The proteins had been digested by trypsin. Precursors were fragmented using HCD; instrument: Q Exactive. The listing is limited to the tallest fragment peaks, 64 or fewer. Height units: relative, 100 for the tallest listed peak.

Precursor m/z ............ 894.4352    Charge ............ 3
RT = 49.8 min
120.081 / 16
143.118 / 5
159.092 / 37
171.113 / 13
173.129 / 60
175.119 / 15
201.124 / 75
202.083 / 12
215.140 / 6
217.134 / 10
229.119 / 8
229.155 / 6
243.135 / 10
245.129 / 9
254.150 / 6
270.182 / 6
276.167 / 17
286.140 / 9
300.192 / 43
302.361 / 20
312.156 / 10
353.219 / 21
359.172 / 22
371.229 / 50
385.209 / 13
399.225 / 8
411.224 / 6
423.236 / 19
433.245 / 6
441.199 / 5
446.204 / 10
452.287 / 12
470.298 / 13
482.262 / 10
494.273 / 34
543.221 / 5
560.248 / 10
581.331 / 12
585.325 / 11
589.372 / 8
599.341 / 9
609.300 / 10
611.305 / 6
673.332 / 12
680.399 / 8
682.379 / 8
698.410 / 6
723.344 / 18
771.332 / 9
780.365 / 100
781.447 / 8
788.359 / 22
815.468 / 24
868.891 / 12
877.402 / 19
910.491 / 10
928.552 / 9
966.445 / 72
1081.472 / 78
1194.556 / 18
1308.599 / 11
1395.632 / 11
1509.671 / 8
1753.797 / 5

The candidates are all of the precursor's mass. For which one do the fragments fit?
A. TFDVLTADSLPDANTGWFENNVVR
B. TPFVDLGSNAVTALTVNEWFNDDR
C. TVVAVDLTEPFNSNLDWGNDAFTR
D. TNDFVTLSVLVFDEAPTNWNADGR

Choose C, TVVAVDLTEPFNSNLDWGNDAFTR. b and y ion matches: 2 for A, 1 for B, 21 for C and 1 for D.

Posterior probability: 99%
Peak identities: imm(F) = 120.081 | internal VA-CO = 143.118 | imm(W) = 159.092 | internal VA = 171.113 | a2 = 173.129 | y1 = 175.119 | b2 = 201.124 | internal NS = 202.083 | internal LT = 215.140 | internal PF-CO = 217.134 | internal DL = 229.119 | internal PF = 245.129 | internal VVA = 270.182 | y2 = 276.167 | internal AVD = 286.140 | b3 = 300.192 | b4-H2O = 353.219 | internal PFN = 359.172 | b4 = 371.229 | internal VAVD = 385.209 | internal AVDL = 399.225 | y3 = 423.236 | internal PFNS = 446.204 | b5-H2O = 452.287 | b5 = 470.298 | y4 = 494.273 | internal PFNSN = 560.248 | b6 = 585.325 | y5 = 609.300 | internal PFNSNL = 673.332 | b7-H2O = 680.399 | b7 = 698.410 | y6 = 723.344 | y7 = 780.365 | b8-H2O = 781.447 | y15-NH3++ = 868.891 | y15++ = 877.402 | b9-H2O = 910.491 | y8 = 966.445 | y9 = 1081.472 | y10 = 1194.556 | y11 = 1308.599 | y12 = 1395.632 | y13 = 1509.671 | y15 = 1753.797